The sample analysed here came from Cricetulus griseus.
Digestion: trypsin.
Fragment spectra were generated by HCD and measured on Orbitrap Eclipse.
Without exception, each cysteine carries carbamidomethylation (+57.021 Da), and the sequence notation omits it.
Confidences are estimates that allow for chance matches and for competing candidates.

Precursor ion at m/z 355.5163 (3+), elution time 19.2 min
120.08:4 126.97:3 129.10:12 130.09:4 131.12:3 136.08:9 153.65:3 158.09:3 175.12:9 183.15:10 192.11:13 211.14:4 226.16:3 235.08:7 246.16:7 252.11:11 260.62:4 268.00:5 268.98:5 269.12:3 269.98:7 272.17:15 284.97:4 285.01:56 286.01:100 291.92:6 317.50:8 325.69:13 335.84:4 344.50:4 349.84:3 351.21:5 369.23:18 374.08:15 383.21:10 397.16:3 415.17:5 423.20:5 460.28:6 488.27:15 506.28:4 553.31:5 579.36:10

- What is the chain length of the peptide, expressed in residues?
  Length: 9 residues.

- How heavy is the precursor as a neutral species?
  Neutral mass = 3 × (m/z − 1.00728) = 1063.527 Da.

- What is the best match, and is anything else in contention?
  {"NHYPGLHAR": "99%"}

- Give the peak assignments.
  325.69 -> y6^2, 192.11 -> y3^2, 252.11 -> b2, 383.21 -> y3, 175.12 -> y1, 136.08 -> imm. Y, 317.50 -> y8^3, 235.08 -> b2-17, 246.16 -> y2, 415.17 -> b3, 553.31 -> y5, 397.16 -> b3-18, 349.84 -> parent-17^3, 158.09 -> y1-17
Looks chimeric with: RPPHPLPPR (3+), giving 272.17 -> y2, 351.21 -> b3, 369.23 -> y3, 488.27 -> b4, 579.36 -> y5